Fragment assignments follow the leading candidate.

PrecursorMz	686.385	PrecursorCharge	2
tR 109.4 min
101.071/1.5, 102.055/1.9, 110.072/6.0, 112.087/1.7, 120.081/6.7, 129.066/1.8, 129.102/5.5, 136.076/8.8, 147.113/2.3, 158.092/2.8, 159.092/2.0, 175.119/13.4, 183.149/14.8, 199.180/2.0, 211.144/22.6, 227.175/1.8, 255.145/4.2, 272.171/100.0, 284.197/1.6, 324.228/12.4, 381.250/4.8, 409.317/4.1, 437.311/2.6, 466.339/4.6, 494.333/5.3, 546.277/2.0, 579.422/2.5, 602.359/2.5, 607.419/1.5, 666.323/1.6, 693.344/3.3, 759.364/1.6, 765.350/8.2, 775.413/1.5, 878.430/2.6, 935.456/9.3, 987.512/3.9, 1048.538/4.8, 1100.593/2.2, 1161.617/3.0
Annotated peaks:
y(1)+ +R	175.12
y(2)+ +P	272.17
y(7)+	765.35
y(8)+ +L	878.43
y(9)+ +G	935.46
y(10)+ +L	1048.54
y(11)+ +L	1161.62
b(2)+ +IP	211.14
b(3)+ +L	324.23
b(4)+ +L	437.31
b(5)+ +G	494.33
b(6)+ +L	607.42
b(11)+	1100.59
y(1)-NH3+	158.09
y(2)-NH3+	255.15
a(2)+	183.15
a(4)+	409.32
a(5)+	466.34
a(6)+	579.42
internal LL-CO	199.18
internal LL	227.18
internal LLG	284.20
internal PLLG	381.25
Imm-R-NH3	112.09
Imm-Y	136.08
ID: IPLLGLGTYGDPR [toss-up]; else IPLIGLGTYGDPR [toss-up]
Mass alone cannot separate the I and L versions.
Neutral mass: 1370.755 Da

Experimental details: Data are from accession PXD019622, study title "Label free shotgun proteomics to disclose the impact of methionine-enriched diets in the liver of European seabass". Material from Dicentrarchus labrax was analysed. European seabass juveniles were fed plant-based diets with four dietary methionine levels (0.77%, 1%, 1.36% and 1.66% w/w; 1% is the reference diet) for 85 days in triplicate tanks. Liver proteomes of three fish per tank (nine per diet) were compared by label-free shotgun proteomics to assess the hepatic response to methionine supplementation. Protein cleavage by trypsin. Instrument = Q Exactive.